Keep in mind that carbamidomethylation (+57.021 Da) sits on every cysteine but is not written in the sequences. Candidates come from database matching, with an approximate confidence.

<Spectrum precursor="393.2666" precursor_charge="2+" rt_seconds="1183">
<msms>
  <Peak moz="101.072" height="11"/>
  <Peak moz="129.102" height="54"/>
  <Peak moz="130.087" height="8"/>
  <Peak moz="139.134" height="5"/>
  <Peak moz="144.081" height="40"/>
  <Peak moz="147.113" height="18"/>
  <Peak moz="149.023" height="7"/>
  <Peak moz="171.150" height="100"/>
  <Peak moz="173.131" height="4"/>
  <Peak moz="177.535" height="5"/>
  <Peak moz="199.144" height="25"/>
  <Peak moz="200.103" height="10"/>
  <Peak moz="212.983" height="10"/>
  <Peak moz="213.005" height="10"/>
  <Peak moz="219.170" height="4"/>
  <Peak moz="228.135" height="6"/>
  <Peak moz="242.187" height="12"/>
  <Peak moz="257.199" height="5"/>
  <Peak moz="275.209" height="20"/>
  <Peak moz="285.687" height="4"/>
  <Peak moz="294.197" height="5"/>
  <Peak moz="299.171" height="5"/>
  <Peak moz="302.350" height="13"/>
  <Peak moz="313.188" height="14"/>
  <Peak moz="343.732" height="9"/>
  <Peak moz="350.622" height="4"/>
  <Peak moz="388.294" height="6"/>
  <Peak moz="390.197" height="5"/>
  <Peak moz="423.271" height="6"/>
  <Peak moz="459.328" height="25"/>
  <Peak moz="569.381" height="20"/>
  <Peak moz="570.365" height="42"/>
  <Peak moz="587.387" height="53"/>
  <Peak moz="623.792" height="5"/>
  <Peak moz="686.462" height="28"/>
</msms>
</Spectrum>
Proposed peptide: VVQALKK 0.99
Formula: C36H68N10O9
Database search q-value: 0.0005
Protein: Lon protease homolog, mitochondrial (PIM1, P36775)
Location: 682-688
Taxon: Saccharomyces cerevisiae
Measured neutral mass: 784.519 Da
Ion assignments: 101.072 immonium Q | 129.102 y1-18 | 130.087 y1-17 | 147.113 y1 | 171.150 a2 | 199.144 b2 | 200.103 int(QA) | 228.135 int(VQ) | 242.187 int(LK) | 257.199 y2-18 | 275.209 y2 | 285.687 y5-17^2 | 294.197 y5^2 | 299.171 int(VQA) | 313.188 int(QAL) | 343.732 y6^2 | 388.294 y3 | 459.328 y4 | 570.365 y5-17 | 587.387 y5 | 686.462 y6

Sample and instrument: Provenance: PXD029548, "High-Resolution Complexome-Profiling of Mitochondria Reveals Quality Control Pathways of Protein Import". Organism(s): Saccharomyces cerevisiae. Conditions of this sample: material: isolated mitochondria; extract: digitonin-solubilised protein complexes, blue native gel slice; fraction: gel slice 113. Enzymatic digestion was performed using trypsin. The data come from Orbitrap Exploris 480.